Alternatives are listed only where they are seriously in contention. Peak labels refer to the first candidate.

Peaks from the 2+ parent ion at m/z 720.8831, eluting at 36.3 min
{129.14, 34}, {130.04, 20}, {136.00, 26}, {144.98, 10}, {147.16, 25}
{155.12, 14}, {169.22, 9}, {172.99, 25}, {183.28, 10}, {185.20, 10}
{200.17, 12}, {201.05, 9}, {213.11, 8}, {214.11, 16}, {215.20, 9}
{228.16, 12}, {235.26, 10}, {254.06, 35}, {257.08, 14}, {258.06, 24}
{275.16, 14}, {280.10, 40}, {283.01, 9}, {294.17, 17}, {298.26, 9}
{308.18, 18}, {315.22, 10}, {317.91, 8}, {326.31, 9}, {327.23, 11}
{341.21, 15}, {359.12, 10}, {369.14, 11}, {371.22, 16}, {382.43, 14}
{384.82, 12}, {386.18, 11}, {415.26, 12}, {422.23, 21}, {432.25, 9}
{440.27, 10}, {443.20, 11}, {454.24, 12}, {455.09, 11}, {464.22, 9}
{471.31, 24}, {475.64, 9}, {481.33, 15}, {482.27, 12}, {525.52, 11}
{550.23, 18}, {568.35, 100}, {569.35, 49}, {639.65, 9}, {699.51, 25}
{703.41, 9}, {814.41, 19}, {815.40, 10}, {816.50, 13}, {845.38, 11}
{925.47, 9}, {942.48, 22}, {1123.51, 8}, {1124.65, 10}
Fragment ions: 129.14: y1-H2O, 147.16: y1, 155.12: b2-H2O, 172.99: b2, 254.06: b3-H2O, 275.16: y2, 369.14: b4-NH3, 386.18: b4, 454.24: y4-NH3, 471.31: y4, 481.33: b5-H2O, 568.35: y5, 569.35: y5 isotope, 699.51: y6, 814.41: y7, 815.40: y7 isotope, 845.38: a8, 925.47: y8-NH3, 942.48: y8
Proposed peptide: ATVNLQDMPPVQK [very strong, 99%]
Bonds covered: 9 of 12 | Residues whose order the peaks leave open: A1-T2, V3-N4, P10-V11

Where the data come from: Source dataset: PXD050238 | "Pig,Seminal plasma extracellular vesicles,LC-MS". Organism of origin: Sus scrofa domesticus. The sample: strain: Yorkshire; material: seminal plasma extracellular vesicles; extract: ultracentrifugation-isolated vesicles, urea lysis, FASP trypsin digest. Proteins were proteolysed with trypsin. The peptide ions were fragmented by HCD; the mass spectrometer was Orbitrap Fusion. Expect fragment mass errors of up to 0.5 m/z.